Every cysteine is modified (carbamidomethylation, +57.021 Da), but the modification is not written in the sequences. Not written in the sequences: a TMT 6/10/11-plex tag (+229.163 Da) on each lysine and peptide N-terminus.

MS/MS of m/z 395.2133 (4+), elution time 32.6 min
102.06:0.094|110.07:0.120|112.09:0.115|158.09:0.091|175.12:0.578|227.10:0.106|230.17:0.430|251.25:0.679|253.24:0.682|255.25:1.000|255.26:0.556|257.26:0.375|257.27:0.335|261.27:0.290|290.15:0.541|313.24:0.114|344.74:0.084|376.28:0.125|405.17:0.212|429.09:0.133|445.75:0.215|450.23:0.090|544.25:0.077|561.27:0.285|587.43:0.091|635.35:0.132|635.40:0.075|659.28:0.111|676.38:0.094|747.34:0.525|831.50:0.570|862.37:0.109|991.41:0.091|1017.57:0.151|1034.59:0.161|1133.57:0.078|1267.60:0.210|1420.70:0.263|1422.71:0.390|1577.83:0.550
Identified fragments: 175.12 [y1], 290.15 [y2], 405.17 [y3], 561.27 [y4], 747.34 [y6], 862.37 [y7], 991.41 [y8], 587.43 [b1], 831.50 [b3], 1017.57 [b5], 158.09 [y1-NH3], 544.25 [y4-NH3], 659.28 [y5-NH3], 1577.83 [precursor], 102.06 [imm(E)], 112.09 [imm(R-NH3)], 230.17 [intact tag]
Candidate: KEDADRDDR - 99%
Modified residues: only the fixed ones; Chemical formula: C58[13C]8H110N18[15N]2O24; Calculated mass: 1576.8211 Da; Cleavages seen: 7 of 8; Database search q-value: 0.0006; Protein: Eukaryotic translation initiation factor 3 subunit A (EIF3A, A0A3Q2CF84); Species: Cyprinodon variegatus; Measured neutral mass: 1576.824 Da; Order taken from the database: A4-D5

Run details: Sample: Cyprinodon variegatus. Sample details: run type: fraction series; material: liver; sex: male; TMT mix: 5 ethinyl estradiol 100 ng/L pools and 5 solvent control (DMSO) pools; time: 7 days exposure. Proteins were digested with trypsin. Which instrument? LTQ Orbitrap Elite.